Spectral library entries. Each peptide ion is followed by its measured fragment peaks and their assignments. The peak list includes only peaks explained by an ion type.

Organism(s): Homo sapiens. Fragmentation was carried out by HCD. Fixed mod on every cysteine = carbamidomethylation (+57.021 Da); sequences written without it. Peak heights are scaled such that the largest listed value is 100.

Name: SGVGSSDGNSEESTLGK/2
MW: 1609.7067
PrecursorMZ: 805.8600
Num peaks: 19
129.102 17 y1-H2O
130.087 11 y1-NH3
204.134 71 y2
244.129 17 b3
283.142 15 b4-H2O
301.145 17 b4
317.218 23 y3
418.267 27 y4
505.296 29 y5
634.335 54 y6
675.291 19 y14-H2O++
733.830 18 y15++
850.412 59 y8
964.464 18 y9
1021.485 92 y10
1136.508 88 y11
1223.534 74 y12
1310.562 29 y13
1367.592 100 y14
Posterior probability: 0.99

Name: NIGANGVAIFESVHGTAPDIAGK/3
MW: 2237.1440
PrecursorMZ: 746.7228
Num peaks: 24
120.081 19 imm(F)
129.102 31 y1-H2O
130.086 7 y1-NH3
147.113 9 y1
200.139 100 a2
204.133 7 y2
211.107 6 b2-NH3
228.134 42 b2
243.135 8 y5-H2O++
268.130 5 b3-NH3
271.141 6 internal NGV
275.171 17 y3
285.155 6 b3
388.258 12 y4
453.208 4 b5-NH3
600.339 14 y6
671.366 5 y7
714.855 8 y14++
806.929 13 y16++
829.439 25 y9
966.501 19 y10
1428.708 8 y14
1541.796 7 y15
1612.846 6 y16
Posterior probability: 0.99

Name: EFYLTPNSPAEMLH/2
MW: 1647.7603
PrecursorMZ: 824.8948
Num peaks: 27
110.072 7 imm(H)
120.082 11 imm(F)
136.077 57 imm(Y)
156.078 19 y1
215.140 11 internal LT
249.125 31 a2
249.161 10 internal YL-CO
259.109 8 b2-H2O
277.120 50 b2
277.156 10 internal YL
298.141 6 internal PAE
299.137 6 internal PNS
400.203 6 y3
422.174 19 b3-H2O
429.183 6 internal PAEM
440.184 35 b3
498.243 10 y9++
529.247 6 y4
553.271 8 b4
636.307 13 b5-H2O
654.319 5 b5
697.335 19 y6
784.372 13 y7
898.413 9 y8
995.468 100 y9
1096.519 24 y10
1209.601 12 y11
Posterior probability: 0.99